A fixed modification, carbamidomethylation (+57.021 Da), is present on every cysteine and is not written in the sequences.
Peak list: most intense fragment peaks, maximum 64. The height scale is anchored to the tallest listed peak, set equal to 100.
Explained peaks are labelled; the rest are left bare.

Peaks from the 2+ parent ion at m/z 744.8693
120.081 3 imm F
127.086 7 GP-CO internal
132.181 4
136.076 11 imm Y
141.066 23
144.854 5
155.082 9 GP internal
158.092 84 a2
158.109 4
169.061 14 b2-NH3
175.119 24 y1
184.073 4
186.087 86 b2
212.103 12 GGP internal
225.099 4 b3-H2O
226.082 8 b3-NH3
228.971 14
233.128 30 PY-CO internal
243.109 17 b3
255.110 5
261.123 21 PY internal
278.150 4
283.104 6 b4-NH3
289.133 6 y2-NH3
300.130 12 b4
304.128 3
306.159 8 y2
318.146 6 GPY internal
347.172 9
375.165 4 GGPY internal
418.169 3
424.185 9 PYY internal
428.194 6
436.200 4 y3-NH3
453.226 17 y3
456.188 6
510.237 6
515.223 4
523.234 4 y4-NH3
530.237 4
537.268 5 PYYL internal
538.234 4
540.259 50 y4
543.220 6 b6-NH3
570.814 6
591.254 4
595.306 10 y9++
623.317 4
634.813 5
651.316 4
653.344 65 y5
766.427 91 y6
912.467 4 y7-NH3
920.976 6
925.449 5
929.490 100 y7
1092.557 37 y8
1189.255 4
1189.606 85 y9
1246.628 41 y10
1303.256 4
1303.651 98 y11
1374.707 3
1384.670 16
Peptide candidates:
  NAGGPYYLLSFMR, 99%
Chemical formula: C69H101N17O18S
Mass error: +0.6 ppm
Intensity explained: 86%
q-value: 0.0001
Precursor neutral mass: 1487.724 Da

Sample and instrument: Cleaved with trypsin. Recorded with HCD fragmentation (instrument: Orbitrap Exploris 480).